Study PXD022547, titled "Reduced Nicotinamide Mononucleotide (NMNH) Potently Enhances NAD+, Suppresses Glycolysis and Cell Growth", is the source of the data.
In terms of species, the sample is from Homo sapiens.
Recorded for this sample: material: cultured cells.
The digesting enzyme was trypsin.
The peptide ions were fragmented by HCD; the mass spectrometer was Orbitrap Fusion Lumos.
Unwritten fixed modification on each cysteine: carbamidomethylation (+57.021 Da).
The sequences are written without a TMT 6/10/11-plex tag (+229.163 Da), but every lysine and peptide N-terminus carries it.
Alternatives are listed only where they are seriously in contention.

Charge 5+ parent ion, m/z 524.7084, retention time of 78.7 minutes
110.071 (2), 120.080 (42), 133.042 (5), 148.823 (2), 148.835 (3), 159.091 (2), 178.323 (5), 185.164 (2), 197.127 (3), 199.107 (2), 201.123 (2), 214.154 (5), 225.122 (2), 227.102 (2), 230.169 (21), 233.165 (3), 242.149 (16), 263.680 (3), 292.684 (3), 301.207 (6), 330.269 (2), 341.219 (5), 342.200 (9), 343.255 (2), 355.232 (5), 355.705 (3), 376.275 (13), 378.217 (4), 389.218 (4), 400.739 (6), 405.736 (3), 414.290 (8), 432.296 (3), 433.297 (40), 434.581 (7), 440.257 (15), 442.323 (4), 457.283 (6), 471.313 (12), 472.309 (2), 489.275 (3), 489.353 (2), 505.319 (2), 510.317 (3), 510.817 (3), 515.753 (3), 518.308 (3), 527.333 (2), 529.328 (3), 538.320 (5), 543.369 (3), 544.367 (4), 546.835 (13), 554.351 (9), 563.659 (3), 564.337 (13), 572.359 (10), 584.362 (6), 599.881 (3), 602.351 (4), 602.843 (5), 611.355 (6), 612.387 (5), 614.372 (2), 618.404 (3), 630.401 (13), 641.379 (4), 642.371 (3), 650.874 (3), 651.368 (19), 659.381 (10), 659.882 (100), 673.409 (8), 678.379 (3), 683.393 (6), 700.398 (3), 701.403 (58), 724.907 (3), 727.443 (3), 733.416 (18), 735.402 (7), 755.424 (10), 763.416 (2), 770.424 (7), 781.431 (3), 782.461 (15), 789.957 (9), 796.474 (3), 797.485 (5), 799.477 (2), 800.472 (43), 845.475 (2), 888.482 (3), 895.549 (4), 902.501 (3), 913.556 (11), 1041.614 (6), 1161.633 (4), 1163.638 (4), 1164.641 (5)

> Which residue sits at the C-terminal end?
The residue is lysine (K).

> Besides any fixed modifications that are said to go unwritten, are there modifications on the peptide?
No, there is none to report.

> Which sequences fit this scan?
ALGTEVIQLFPEKGNMGK
Match confidence: very strong

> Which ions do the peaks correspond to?
y1 +K (376.275); y2 +G (433.297); y3 +M (564.337); y4 +N (678.379); y5 +G (735.402); y6^2 +K (546.835); y7^2 +E (611.355); y8^2 +P (659.882); y8^3 (440.257); y9^2 +F (733.416); y9^3 (489.275); y10^2 +L (789.957); y14^3 (683.393); b1 +A (301.207); b2 +L (414.290); b3 +G (471.313); b4 +T (572.359); b5 +E (701.403); b6 +V (800.472); b7 +I (913.556); b8 +Q (1041.614); y6-NH3^2 (538.320); y7-H2O^2 (602.351); y7-NH3^2 (602.843); y8-H2O^2 (650.874); y8-NH3^2 (651.368); y9-NH3^2 (724.907); y11-NH3^2 (845.475); b4-H2O (554.351); b6-H2O (782.461); b7-H2O (895.549); a4 (544.367); a5 (673.409); internal PE-CO (199.107); internal IQ-CO (214.154); internal PE (227.102); internal IQ (242.149); internal VIQ (341.219); internal EVI (342.200); internal IQL (355.232); internal QLF (389.218); internal KGN (529.328); internal PEK (584.362); internal PEKG (641.379); internal PEKGN (755.424); imm(F) (120.080); intact tag (230.169)